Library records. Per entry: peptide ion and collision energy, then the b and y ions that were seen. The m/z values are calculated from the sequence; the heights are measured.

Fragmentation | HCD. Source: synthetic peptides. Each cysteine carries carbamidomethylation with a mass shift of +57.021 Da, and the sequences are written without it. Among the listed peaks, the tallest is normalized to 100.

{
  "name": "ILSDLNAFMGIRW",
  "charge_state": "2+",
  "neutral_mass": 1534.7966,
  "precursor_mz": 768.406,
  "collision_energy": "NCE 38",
  "moz": [205.097, 227.175, 314.207, 361.198, 429.234, 474.282, 531.304, 662.344, 809.413, 880.450, 994.493, 1107.577, 1222.604, 1309.636, 1422.720],
  "intensity": [43, 53, 7, 28, 17, 7, 37, 38, 52, 45, 85, 54, 25, 100, 15],
  "ion": ["y1+", "b2+", "b3+", "y2+", "b4+", "y3+", "y4+", "y5+", "y6+", "y7+", "y8+", "y9+", "y10+", "y11+", "y12+"]
}

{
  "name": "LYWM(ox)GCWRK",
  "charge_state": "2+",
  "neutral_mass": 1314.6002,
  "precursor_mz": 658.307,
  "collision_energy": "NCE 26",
  "moz": [147.113, 277.155, 303.214, 427.194, 463.234, 520.234, 601.765, 610.269, 649.324, 706.345, 853.381, 1039.460, 1169.502],
  "intensity": [2, 18, 3, 3, 9, 100, 46, 6, 12, 34, 24, 45, 2],
  "ion": ["y1+", "b2+", "y2+", "y6++", "b3+", "y7++", "y8++", "b4+", "y4+", "y5+", "y6+", "y7+", "b8+"]
}

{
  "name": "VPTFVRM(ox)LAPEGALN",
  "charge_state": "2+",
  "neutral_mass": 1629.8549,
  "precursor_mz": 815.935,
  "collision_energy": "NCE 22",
  "moz": [133.061, 197.128, 246.145, 298.176, 317.182, 374.203, 445.245, 516.289, 544.313, 564.815, 600.299, 629.337, 657.847, 671.336, 693.366, 749.908, 766.401, 784.420, 960.534, 1031.571, 1087.556, 1186.625, 1257.666, 1314.688, 1333.693, 1385.725, 1434.741],
  "intensity": [1, 3, 10, 3, 3, 5, 4, 3, 4, 1, 91, 9, 16, 16, 96, 78, 13, 9, 16, 100, 4, 1, 6, 3, 1, 10, 3],
  "ion": ["y1+", "b2+", "y2+", "b3+", "y3+", "y4+", "b4+", "b9++", "b5+", "b10++", "y6+", "b11++", "b12++", "y7+", "b13++", "b14++", "y14++", "y8+", "b8+", "b9+", "y10+", "y11+", "b11+", "b12+", "y12+", "b13+", "y13+"]
}

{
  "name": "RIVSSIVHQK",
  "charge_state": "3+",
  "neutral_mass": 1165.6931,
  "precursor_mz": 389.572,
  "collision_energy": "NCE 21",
  "moz": [147.113, 206.619, 228.650, 256.153, 270.192, 275.171, 312.695, 328.708, 356.211, 369.261, 378.242, 399.727, 412.230, 446.772, 456.293, 510.801, 511.299, 543.325, 624.383, 656.409, 711.415, 755.477, 798.447],
  "intensity": [6, 11, 2, 26, 10, 17, 11, 2, 10, 20, 5, 7, 60, 15, 16, 6, 96, 100, 14, 50, 9, 12, 4],
  "ion": ["y1+", "y3++", "b4++", "y4++", "b2+", "y2+", "y5++", "b6++", "y6++", "b3+", "b7++", "y7++", "y3+", "b8++", "b4+", "b9++", "y4+", "b5+", "y5+", "b6+", "y6+", "b7+", "y7+"]
}

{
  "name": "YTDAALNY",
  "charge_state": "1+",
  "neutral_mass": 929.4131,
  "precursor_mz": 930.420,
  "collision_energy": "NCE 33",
  "moz": [182.081, 265.118, 296.124, 380.145, 409.208, 451.182, 522.219, 635.304, 749.346],
  "intensity": [7, 46, 41, 100, 9, 75, 71, 19, 8],
  "ion": ["y1+", "b2+", "y2+", "b3+", "y3+", "b4+", "b5+", "b6+", "b7+"]
}

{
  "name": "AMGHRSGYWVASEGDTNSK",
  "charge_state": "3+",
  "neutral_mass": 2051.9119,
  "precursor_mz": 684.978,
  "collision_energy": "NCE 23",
  "moz": [523.735, 573.269, 608.788, 621.284, 652.304, 716.825, 750.326, 837.358, 860.383, 908.396, 925.924, 1007.464, 1046.463],
  "intensity": [60, 100, 70, 30, 30, 20, 20, 60, 20, 80, 20, 20, 20],
  "ion": ["b9++", "b10++", "b11++", "y6+", "b12++", "b13++", "y7+", "y8+", "b8+", "y9+", "y17++", "y10+", "b9+"]
}

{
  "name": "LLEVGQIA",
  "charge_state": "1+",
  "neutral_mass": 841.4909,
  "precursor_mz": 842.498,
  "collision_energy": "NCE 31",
  "moz": [203.139, 227.175, 331.198, 356.218, 388.219, 455.286, 487.287, 512.308, 640.366, 753.451],
  "intensity": [9, 69, 5, 100, 3, 20, 6, 9, 33, 12],
  "ion": ["y2+", "b2+", "y3+", "b3+", "y4+", "b4+", "y5+", "b5+", "b6+", "b7+"]
}

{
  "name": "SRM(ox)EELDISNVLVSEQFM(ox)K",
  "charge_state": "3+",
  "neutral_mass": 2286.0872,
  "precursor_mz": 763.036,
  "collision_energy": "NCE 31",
  "moz": [147.113, 244.140, 285.141, 294.148, 381.676, 439.190, 441.217, 442.713, 495.732, 499.255, 520.218, 539.248, 569.275, 596.269, 645.803, 649.261, 698.318, 702.345, 785.350, 877.372, 884.418, 990.456, 997.502, 1077.488, 1096.571, 1191.531, 1210.614, 1290.599, 1297.646, 1403.683],
  "intensity": [12, 2, 4, 19, 1, 29, 22, 2, 29, 1, 2, 16, 16, 23, 77, 14, 19, 7, 100, 93, 90, 32, 82, 15, 8, 48, 7, 19, 4, 4],
  "ion": ["y1+", "b2+", "y4++", "y2+", "b6++", "b7++", "y3+", "y7++", "b8++", "y8++", "b4+", "b9++", "y4+", "b10++", "b11++", "b5+", "y5+", "b12++", "y6+", "b7+", "y7+", "b8+", "y8+", "b9+", "y9+", "b10+", "y10+", "b11+", "y11+", "b12+"]
}